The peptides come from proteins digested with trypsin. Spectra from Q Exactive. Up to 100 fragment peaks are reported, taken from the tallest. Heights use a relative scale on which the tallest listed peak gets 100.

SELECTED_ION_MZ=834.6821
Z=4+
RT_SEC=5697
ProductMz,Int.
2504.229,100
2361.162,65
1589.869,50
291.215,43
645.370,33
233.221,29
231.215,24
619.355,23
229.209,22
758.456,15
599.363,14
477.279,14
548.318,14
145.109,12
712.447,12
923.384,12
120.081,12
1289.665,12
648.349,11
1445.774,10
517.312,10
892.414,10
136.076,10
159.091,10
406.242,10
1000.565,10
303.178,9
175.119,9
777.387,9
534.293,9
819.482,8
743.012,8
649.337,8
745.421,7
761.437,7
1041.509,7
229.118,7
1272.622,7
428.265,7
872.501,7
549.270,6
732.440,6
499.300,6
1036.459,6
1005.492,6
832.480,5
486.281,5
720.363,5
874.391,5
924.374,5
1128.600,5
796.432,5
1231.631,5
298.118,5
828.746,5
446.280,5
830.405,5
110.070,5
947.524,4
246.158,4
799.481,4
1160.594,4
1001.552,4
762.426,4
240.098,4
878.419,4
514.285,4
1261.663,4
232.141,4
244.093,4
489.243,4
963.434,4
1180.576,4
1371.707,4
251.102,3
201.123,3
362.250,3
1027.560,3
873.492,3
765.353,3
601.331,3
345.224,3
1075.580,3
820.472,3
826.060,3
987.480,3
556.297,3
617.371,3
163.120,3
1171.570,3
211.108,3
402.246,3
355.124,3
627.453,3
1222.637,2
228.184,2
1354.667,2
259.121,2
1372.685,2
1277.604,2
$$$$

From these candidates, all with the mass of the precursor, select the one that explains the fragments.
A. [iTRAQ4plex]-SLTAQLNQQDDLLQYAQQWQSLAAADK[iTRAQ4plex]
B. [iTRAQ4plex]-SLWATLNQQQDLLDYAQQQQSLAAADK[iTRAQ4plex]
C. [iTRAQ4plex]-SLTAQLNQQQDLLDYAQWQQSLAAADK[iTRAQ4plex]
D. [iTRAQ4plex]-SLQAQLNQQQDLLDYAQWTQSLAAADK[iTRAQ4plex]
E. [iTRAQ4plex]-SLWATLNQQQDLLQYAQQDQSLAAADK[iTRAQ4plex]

Option: C; peptide: [iTRAQ4plex]-SLTAQLNQQQDLLDYAQWQQSLAAADK[iTRAQ4plex]. Matching the b and y ions to the spectrum gives 18 for A, 11 for B, 20 for C, 11 for D and 10 for E.

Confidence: almost certain, 99%
Ions assigned: 136.08 is Imm-Y; 145.11 is intact tag; 159.09 is Imm-W; 232.14 is b1; 291.22 is y1; 345.22 is b2; 406.24 is y2; 428.27 is b3-H2O; 446.28 is b3; 477.28 is y3; 499.30 is b4-H2O; 517.31 is b4; 548.32 is y4; 601.33 is y5-H2O; 617.37 is a5; 619.36 is y5; 645.37 is b5; 732.44 is y6; 758.46 is b6; 819.48 is y7; 872.50 is b7; 947.52 is y8; 1000.57 is b8; 1075.58 is y9; 1128.60 is b9; 1261.66 is y10; 1354.67 is b11-NH3; 1371.71 is b11; 1372.69 is y11-NH3